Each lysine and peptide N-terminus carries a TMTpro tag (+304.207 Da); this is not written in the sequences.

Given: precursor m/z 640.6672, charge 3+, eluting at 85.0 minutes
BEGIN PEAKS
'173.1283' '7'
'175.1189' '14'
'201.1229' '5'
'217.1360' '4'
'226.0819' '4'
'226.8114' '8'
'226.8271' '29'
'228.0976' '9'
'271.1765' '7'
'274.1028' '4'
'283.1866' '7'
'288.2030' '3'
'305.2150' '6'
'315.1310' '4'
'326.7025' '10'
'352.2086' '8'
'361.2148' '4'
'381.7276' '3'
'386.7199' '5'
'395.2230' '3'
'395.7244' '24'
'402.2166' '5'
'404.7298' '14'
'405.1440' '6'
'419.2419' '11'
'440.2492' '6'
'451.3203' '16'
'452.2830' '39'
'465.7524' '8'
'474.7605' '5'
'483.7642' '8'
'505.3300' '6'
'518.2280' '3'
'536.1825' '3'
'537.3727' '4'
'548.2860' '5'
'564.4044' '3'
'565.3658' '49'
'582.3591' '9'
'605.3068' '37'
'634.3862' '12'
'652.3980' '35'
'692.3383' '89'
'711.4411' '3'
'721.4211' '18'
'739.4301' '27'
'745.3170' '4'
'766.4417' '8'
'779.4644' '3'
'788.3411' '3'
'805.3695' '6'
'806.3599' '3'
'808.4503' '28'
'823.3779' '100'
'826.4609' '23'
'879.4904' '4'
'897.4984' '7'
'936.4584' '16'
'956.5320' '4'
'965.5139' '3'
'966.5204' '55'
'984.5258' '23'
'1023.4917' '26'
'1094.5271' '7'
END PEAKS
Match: FLSSSASIMSGEMLR (prob. 0.99)
Protein's organism: Bdellovibrio bacteriovorus
Precursor neutral mass: 1918.980 Da
What each peak is:
- 173.1283: int LS-CO
- 175.1189: y1
- 201.1229: int LS
- 271.1765: y2-NH3
- 274.1028: int SGE
- 288.2030: y2
- 305.2150: intact tag
- 402.2166: y3-NH3
- 405.1440: int MSGE
- 419.2419: y3
- 452.2830: b1
- 537.3727: a2
- 548.2860: y4
- 565.3658: b2
- 605.3068: y5
- 634.3862: b3-H2O
- 652.3980: b3
- 692.3383: y6
- 721.4211: b4-H2O
- 739.4301: b4
- 805.3695: y7-H2O
- 806.3599: y7-NH3
- 808.4503: b5-H2O
- 823.3779: y7
- 826.4609: b5
- 879.4904: b6-H2O
- 897.4984: b6
- 936.4584: y8
- 956.5320: a7
- 966.5204: b7-H2O
- 984.5258: b7
- 1023.4917: y9
- 1094.5271: y10

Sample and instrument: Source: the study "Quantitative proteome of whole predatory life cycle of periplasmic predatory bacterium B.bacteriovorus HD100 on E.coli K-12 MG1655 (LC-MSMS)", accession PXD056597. The sample is from Bdellovibrio bacteriovorus HD100. Recorded for this sample: strain: HD100 and K-12 MG1655; material: cell pellet; genotype: wild type; medium: Ca/HEPES buffer. For digestion, trypsin was used. What were the spectra measured on? Orbitrap Fusion Lumos.